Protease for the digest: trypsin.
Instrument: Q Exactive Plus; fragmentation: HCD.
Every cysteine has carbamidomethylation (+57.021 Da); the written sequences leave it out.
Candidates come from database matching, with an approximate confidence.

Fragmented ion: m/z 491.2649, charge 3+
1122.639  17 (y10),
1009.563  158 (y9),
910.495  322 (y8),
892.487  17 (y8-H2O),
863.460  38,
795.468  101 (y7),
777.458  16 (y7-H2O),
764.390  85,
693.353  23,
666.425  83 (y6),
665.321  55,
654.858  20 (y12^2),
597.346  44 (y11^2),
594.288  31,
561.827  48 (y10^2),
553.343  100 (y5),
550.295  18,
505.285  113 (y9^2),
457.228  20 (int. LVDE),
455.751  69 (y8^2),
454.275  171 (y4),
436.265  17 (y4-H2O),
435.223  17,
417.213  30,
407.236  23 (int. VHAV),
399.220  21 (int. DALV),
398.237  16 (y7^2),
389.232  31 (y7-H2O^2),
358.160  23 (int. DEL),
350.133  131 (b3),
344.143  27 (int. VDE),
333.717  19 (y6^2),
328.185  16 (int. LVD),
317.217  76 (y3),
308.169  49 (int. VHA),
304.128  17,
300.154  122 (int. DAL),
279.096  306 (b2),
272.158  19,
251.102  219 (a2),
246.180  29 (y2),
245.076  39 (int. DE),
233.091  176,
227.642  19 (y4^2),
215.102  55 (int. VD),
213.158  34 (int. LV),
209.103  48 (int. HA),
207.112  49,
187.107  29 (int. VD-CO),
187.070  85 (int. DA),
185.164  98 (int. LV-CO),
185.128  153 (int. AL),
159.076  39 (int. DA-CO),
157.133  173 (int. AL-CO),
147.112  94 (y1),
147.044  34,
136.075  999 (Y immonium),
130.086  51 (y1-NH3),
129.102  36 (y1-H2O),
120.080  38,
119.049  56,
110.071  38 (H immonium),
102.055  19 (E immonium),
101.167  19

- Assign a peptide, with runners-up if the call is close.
  YDALVDELVHAVK
How sure: 99%
Could also be: nothing close

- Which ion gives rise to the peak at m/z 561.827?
  The ion observed at m/z 561.827 is y10^2. It represents the last 10 residues (LVDELVHAVK), charge 2+.

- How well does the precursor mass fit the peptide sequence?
  Error in ppm: +0.7 (calculated m/z 491.2646).